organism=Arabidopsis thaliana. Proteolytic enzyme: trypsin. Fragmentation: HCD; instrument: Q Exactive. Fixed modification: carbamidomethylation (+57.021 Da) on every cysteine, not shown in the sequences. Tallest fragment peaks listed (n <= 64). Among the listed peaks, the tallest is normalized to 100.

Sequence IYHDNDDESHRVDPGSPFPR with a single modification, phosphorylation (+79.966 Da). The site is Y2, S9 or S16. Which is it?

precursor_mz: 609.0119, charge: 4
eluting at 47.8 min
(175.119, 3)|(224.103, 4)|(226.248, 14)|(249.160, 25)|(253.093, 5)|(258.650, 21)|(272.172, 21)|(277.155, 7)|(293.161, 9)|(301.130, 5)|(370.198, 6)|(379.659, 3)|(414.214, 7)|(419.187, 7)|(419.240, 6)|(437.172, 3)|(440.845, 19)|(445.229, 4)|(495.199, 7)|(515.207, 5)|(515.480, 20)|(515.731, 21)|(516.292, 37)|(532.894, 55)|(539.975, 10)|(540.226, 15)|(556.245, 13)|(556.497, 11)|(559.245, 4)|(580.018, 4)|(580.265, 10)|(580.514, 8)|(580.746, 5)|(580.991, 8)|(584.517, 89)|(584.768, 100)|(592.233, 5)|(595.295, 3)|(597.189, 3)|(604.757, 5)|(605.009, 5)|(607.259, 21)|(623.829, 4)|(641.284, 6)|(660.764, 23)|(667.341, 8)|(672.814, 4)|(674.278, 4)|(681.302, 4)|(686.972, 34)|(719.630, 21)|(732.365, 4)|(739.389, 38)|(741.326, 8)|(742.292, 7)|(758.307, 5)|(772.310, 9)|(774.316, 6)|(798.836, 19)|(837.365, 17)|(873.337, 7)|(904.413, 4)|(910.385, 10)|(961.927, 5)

For b13^3 at 532.894, b13^2 at 798.836 and y7 at 837.365, S16 gives a match and placement on S9 gives none. There is a fit between b13^3 at 532.894, y18^3 at 719.630 and b13^2 at 798.836 and S16, and none between b13^3 at 532.894, y18^3 at 719.630 and b13^2 at 798.836 and Y2. Modified at S16: IYHDNDDESHRVDPGS[Phospho]PFPR.

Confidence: confident
Ion assignments: 175.119 -> y1, 249.160 -> a2, 253.093 -> internal-HD, 258.650 -> y4^2, 272.172 -> y2, 277.155 -> b2, 293.161 -> y5-H3PO4^2, 301.130 -> internal-YH, 370.198 -> y7-H3PO4^2, 379.659 -> b6^2, 414.214 -> b3, 419.187 -> y7^2, 419.240 -> y3, 437.172 -> b7^2, 516.292 -> y4, 532.894 -> b13^3, 539.975 -> y18^4, 540.226 -> y18^4 13C, 559.245 -> y14^3, 584.517 -> precursor-H3PO4^4, 584.768 -> precursor-H3PO4^4 13C, 604.757 -> precursor-NH3^4, 605.009 -> precursor-NH3^4 13C, 623.829 -> y11-H3PO4^2, 667.341 -> y12-H3PO4^2, 672.814 -> y11^2, 719.630 -> y18^3, 739.389 -> y7-H3PO4, 741.326 -> b12^2, 758.307 -> b6, 798.836 -> b13^2, 837.365 -> y7, 873.337 -> b7, 910.385 -> b16-H3PO4^2